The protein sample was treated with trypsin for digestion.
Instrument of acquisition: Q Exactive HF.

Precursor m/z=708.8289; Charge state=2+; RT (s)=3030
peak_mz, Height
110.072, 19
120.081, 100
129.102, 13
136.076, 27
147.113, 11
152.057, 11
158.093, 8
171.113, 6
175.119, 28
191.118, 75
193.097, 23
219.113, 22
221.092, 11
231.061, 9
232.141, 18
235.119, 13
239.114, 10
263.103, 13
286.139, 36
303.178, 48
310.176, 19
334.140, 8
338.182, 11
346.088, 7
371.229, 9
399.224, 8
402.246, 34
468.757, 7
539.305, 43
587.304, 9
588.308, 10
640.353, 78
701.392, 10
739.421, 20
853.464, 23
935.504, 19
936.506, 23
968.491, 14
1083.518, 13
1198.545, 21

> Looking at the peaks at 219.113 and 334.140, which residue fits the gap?
It works out to 115.027, which fits aspartate (D) (residue mass 115.027).

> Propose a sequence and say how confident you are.
AFDDDNVTHVAGR (confidence 0.99)

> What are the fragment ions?
y(1) 175.119
y(2) 232.141
y(3) 303.178
y(4) 402.246
y(5) 539.305
y(6) 640.353
y(7) 739.421
y(8) 853.464
y(9) 968.491
y(10) 1083.518
y(11) 1198.545
b(2) 219.113
b(3) 334.140
y(1)-NH3 158.093
a(2) 191.118
internal-VA 171.113
internal-DD 231.061
internal-TH 239.114
internal-FD 263.103
internal-VTH 338.182
internal-DDD 346.088
immonium H 110.072
immonium F 120.081